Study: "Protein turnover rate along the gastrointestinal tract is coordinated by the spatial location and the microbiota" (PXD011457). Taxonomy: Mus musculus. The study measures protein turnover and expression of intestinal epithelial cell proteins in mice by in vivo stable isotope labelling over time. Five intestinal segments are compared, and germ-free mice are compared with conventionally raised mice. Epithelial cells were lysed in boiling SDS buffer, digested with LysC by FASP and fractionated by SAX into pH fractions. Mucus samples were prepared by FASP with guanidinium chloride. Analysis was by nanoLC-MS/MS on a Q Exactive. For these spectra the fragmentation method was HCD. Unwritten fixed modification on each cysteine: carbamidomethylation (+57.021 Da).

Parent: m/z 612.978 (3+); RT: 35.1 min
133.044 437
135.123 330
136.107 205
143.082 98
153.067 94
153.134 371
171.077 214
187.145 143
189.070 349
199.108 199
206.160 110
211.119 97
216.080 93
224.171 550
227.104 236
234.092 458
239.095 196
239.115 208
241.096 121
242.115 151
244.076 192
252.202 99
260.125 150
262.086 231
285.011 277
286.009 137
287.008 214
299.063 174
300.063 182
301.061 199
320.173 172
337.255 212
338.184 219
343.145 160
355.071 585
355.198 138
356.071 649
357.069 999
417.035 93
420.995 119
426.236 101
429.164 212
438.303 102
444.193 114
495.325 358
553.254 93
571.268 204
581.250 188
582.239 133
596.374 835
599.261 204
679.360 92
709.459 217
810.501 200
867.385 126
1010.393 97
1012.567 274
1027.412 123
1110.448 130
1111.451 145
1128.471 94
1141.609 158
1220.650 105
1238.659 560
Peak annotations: y6+ (596.374); y12+ (1238.659); y2+ (224.171); a2+ (234.092); a1+ (133.044); y1+ (153.134); y5+ (495.325); y1-H2O+ (135.123); y10+ (1012.567); PE internal (227.104); b2+ (262.086); VTH internal (338.184); y7+ (709.459); y3+ (337.255); PESD internal (429.164); TH internal (239.115); y1-NH3+ (136.107); b5+ (599.261); a5+ (571.268); y8+ (810.501); PE-CO internal (199.108); b2-H2O+ (244.076); b5-H2O+ (581.250); VTH-H2O internal (320.173); b3-H2O+ (343.145); y11+ (1141.609); TGT-H2O internal (242.115); TGT internal (260.125); b10-H2O+ M+1 (1111.451); b10-H2O+ (1110.448); b9+ (1027.412); b4-H2O+ (444.193); y2-H2O+ (206.160); y12-H2O+ (1220.650); y4+ (438.303); TH-CO internal (211.119); b10+ (1128.471); y13-H2O++ (679.360)
Assignment: CTVTHPESDTLTGTIAK[+6.0201]
Posterior probability: 0.99
Modified residues: a heavy SILAC label on K17 | Elemental formula: C70[13C]6H127N21O29S | Calculated monoisotopic mass: 1835.9031 Da | Bonds covered: 12 of 16 | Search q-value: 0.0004 | Order taken from the database: C1-T2, V3-H5, S8-D9